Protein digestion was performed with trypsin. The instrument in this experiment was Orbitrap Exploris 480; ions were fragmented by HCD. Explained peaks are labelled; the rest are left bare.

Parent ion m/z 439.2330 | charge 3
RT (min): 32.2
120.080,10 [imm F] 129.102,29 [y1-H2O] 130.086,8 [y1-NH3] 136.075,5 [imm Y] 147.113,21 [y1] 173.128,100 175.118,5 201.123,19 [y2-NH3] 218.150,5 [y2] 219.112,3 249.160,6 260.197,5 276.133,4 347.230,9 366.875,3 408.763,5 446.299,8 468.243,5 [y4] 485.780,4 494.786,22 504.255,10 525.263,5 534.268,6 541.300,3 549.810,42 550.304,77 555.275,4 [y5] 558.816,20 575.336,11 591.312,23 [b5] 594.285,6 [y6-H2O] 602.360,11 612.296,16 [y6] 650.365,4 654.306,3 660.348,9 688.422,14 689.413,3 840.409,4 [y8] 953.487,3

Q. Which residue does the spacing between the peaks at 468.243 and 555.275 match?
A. The spacing comes out at 87.032. That corresponds to serine (S), residue mass 87.032.

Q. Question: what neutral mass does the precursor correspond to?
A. That works out to 1314.677 Da: (m/z − 1.00728) × 3.

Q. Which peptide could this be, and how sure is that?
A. KLFSDLGSSYAK
Estimated confidence: confident, 99%